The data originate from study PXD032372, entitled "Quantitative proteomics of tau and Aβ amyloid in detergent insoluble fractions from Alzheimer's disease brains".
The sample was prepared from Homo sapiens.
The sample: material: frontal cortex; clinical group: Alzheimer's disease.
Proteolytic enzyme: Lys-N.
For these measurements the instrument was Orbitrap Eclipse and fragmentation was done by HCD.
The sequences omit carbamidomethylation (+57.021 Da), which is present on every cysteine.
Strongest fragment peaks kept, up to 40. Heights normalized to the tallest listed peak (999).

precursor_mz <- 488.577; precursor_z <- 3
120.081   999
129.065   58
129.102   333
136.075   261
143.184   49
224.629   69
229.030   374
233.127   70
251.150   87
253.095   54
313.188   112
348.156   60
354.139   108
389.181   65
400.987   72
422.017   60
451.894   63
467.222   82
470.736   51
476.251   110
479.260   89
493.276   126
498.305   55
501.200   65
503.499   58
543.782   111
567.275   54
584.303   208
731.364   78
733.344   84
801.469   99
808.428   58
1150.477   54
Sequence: KSPYQEFTDHLV (fairly high, 90%)
Elemental formula: C67H98N16O21
Theoretical neutral mass: 1462.7092 Da
Intensity explained: 57%
Bonds covered: 4 of 11
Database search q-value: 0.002
Protein: Small ribosomal subunit protein uS5 (RPS2, P15880)
Stretches of unproven order: K1-P3, Q5-E6, T8-V12
Fragment ions: 120.08 [immonium F] | 136.08 [immonium Y] | 233.13 [y4-H2O++] | 251.15 [internal HL] | 253.10 [internal DH] | 313.19 [b3] | 348.16 [internal SPY] | 354.14 [internal TDH] | 389.18 [internal PYQ] | 467.22 [internal TDHL] | 476.25 [b4] | 567.28 [y9-H2O++] | 584.30 [y5] | 731.36 [y6] | 733.34 [b6]